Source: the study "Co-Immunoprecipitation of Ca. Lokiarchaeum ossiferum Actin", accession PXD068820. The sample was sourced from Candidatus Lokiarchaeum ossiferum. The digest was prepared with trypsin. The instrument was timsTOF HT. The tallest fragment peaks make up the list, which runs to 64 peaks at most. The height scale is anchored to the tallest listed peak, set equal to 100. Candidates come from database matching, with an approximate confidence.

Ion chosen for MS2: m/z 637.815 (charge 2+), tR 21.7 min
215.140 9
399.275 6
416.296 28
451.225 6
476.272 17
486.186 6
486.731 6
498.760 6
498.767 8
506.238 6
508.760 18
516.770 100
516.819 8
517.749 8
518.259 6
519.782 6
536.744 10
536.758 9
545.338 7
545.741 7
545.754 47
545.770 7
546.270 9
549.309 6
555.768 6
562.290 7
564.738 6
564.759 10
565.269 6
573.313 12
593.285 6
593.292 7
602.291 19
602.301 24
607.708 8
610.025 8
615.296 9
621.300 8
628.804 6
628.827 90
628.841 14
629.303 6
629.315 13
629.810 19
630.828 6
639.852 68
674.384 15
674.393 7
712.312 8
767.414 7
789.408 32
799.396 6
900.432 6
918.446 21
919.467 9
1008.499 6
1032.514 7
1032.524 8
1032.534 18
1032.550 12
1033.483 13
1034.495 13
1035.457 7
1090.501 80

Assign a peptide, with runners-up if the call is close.
ALGDEDEEIRK
Certainty: confident
Alternatives: n/a

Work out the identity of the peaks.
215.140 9 unknown
399.275 6 y3-17
416.296 28 y3
451.225 6 y7-17^2
476.272 17 unknown
486.186 6 unknown
486.731 6 unknown
498.760 6 unknown
498.767 8 unknown
506.238 6 unknown
508.760 18 unknown
516.770 100 unknown
516.819 8 unknown
517.749 8 unknown
518.259 6 unknown
519.782 6 unknown
536.744 10 y9-18^2
536.758 9 unknown
545.338 7 y4
545.741 7 unknown
545.754 47 y9^2
545.770 7 unknown
546.270 9 unknown
549.309 6 unknown
555.768 6 unknown
562.290 7 unknown
564.738 6 unknown
564.759 10 b10^2
565.269 6 unknown
573.313 12 unknown
593.285 6 unknown
593.292 7 y10-18^2
602.291 19 unknown
602.301 24 y10^2
607.708 8 unknown
610.025 8 unknown
615.296 9 unknown
621.300 8 unknown
628.804 6 prec-18^2
628.827 90 unknown
628.841 14 unknown
629.303 6 prec-17^2
629.315 13 unknown
629.810 19 unknown
630.828 6 unknown
639.852 68 unknown
674.384 15 y5
674.393 7 unknown
712.312 8 unknown
767.414 7 unknown
789.408 32 y6
799.396 6 unknown
900.432 6 y7-18
918.446 21 y7
919.467 9 unknown
1008.499 6 unknown
1032.514 7 unknown
1032.524 8 unknown
1032.534 18 unknown
1032.550 12 unknown
1033.483 13 y8
1034.495 13 y8+i
1035.457 7 unknown
1090.501 80 y9

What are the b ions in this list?
b10.

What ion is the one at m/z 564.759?
You are looking at b10^2 at m/z 564.759, which corresponds to the first 10 residues (ALGDEDEEIR), charge 2+.